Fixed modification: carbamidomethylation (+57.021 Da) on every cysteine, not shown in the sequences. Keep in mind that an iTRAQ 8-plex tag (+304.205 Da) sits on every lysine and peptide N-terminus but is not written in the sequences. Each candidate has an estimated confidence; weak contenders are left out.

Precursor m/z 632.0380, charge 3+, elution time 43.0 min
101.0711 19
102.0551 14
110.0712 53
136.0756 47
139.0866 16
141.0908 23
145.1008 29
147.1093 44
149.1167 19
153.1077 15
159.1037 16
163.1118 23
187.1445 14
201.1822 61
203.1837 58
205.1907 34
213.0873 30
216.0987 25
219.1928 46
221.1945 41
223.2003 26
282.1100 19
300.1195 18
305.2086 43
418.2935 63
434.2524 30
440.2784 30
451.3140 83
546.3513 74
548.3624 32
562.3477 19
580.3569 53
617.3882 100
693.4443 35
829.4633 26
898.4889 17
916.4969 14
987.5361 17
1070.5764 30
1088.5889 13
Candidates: {"LQAPDSATLLEK": 0.99}
Modifications: only the fixed ones | Precursor mass error: -5.8 ppm | Share of listed intensity explained: 47% | Bonds covered: 10 of 11 | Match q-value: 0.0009 | Protein match: PHD finger protein 23 (PHF23, A0A8C2SFP2) | Residues: 119-130 | Protein's organism: Capra hircus | Observed mass: 1893.092 Da
Labelled peaks: [(101.07, "immonium Q"), (102.06, "immonium E"), (300.12, "internal PDS"), (305.21, "tag ion"), (418.29, "b1"), (451.31, "y1"), (546.35, "b2"), (562.35, "y2-18"), (580.36, "y2"), (617.39, "b3"), (693.44, "y3"), (829.46, "b5"), (898.49, "b6-18"), (916.50, "b6"), (987.54, "b7"), (1070.58, "b8-18"), (1088.59, "b8")]

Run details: The sample was sourced from Capra hircus. Ovarian proteins extracted, trypsin digested, iTRAQ labelled and pooled; Easy-nLC 1200 C18 nano-LC (60 min gradient) coupled to Orbitrap Exploris 480, nano-ESI positive, data-dependent acquisition with HCD. The sample: strain: Anhui white goat; material: ovary; itraq mix: prepubertal and pubertal ovaries. Peptides were produced with trypsin as the protease.